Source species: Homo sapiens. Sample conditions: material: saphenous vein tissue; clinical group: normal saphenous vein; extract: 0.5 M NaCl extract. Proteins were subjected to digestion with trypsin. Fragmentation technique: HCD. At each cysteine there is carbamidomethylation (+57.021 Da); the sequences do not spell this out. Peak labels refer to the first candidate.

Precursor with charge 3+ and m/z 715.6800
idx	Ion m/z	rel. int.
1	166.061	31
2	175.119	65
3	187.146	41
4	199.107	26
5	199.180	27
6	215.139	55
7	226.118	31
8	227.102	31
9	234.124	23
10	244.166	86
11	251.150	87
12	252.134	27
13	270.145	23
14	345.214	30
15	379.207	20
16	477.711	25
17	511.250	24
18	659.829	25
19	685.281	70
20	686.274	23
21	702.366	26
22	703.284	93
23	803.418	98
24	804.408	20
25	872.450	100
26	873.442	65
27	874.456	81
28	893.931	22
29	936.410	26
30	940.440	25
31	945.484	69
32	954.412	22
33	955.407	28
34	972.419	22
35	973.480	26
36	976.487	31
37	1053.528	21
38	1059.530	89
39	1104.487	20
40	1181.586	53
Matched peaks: y2 +PK (244.166), y3 +T (345.214), y6 +ELD (702.366), y7 +T (803.418), y8 +A (874.456), y9 +A (945.484), y10 +N (1059.530), b6 (703.284), b9 +PAT (972.419), b6-H2O (685.281), b6-NH3 (686.274), b9-H2O (954.412), b9-NH3 (955.407), b9-H2O^2+ (477.711), int(TI-CO) (187.146), int(TP) (199.107), int(TI) (215.139), int(PAT-H2O) (252.134), int(PAT) (270.145)
Proposed sequence: EDKESNPATINAATELDTPK at M+1
Match confidence: favoured, 80%
Competing matches: EDKESNPATIN(+0.98)AATELDTPK (outside chance, 5%)
Protein's organism: Homo sapiens